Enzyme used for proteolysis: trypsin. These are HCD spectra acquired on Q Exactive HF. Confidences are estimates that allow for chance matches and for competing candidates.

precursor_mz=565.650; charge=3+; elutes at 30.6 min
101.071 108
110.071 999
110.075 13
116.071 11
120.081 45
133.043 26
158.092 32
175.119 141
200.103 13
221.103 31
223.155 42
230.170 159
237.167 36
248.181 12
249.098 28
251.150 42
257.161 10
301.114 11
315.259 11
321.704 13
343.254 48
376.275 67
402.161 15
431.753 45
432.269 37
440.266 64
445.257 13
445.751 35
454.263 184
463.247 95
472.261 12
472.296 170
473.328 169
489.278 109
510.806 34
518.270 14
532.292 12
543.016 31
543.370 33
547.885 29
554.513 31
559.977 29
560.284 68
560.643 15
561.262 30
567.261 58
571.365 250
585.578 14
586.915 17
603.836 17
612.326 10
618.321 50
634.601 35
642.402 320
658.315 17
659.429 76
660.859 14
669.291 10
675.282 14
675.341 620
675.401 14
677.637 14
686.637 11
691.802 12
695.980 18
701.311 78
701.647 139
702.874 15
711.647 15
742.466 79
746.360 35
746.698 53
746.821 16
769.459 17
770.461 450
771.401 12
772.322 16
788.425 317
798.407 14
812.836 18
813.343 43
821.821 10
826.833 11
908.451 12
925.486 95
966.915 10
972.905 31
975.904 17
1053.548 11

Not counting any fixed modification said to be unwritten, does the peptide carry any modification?
Yes. Mods: a TMT 6/10/11-plex tag on the N-terminus.

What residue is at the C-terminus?
Arginine, i.e. R.

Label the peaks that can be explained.
175.119 [y1], 489.278 [y4], 618.321 [y5], 675.341 [y6], 788.425 [y7], 925.486 [y8], 463.247 [y8²⁺], 1053.548 [y9], 612.326 [y11²⁺], 343.254 [b1], 472.296 [b2], 571.365 [b3], 642.402 [b4], 770.461 [b5], 454.263 [b6²⁺], 510.806 [b7²⁺], 603.836 [b9²⁺], 660.859 [b10²⁺], 158.092 [y1-NH3], 257.161 [y2-NH3], 658.315 [y6-NH3], 771.401 [y7-NH3], 908.451 [y8-NH3], 518.270 [y9-H2O²⁺], 445.257 [b6-H2O²⁺], 445.751 [b6-NH3²⁺], 702.874 [b11-NH3²⁺], 315.259 [a1], 543.370 [a3], 742.466 [a5], 559.977 [precursor-NH3³⁺], 200.103 [int(AQ)], 223.155 [int(HL-CO)], 251.150 [int(HL)], 301.114 [int(GEN)], 402.161 [int(GENT)], 101.071 [imm(Q)], 110.071 [imm(H)], 230.170 [cleaved tag]

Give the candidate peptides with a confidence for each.
(tmt)-LEVAQHLGENTVR
Conf.: 99%